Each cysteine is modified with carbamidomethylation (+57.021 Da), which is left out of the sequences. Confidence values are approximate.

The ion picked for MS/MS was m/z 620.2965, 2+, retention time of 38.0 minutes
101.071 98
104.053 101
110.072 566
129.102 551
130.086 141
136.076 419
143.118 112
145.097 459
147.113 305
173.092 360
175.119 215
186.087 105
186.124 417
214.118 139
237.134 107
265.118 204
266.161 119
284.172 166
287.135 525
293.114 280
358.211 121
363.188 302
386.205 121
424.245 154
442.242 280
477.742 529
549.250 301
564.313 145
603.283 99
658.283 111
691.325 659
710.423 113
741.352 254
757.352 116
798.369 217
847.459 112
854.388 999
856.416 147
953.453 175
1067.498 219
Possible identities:
* TANVYAAGESEK (secure, 99%)
Elemental formula: C52H82N14O21; Calculated mass: 1238.5779 Da; Residues the ladder does not order: T1-A2, G8-E9, S10-E11
Peak annotations:
101.071 98 unknown
104.053 101 unknown
110.072 566 unknown
129.102 551 y1-H2O
130.086 141 y1-NH3
136.076 419 Imm-Y
143.118 112 unknown
145.097 459 a2
147.113 305 y1
173.092 360 b2
175.119 215 unknown
186.087 105 int(AN)
186.124 417 int(NV-CO)
214.118 139 int(NV)
237.134 107 unknown
265.118 204 unknown
266.161 119 unknown
284.172 166 unknown
287.135 525 b3
293.114 280 unknown
358.211 121 a4
363.188 302 y3
386.205 121 b4
424.245 154 unknown
442.242 280 unknown
477.742 529 unknown
549.250 301 y5
564.313 145 unknown
603.283 99 b6-NH3
658.283 111 unknown
691.325 659 y7
710.423 113 unknown
741.352 254 unknown
757.352 116 unknown
798.369 217 unknown
847.459 112 unknown
854.388 999 y8
856.416 147 unknown
953.453 175 y9
1067.498 219 y10

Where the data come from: The sample originates from Dreissena rostriformis bugensis. Conditions of this sample: material: digestive gland. The digesting enzyme was trypsin. Recorded on Q Exactive HF-X.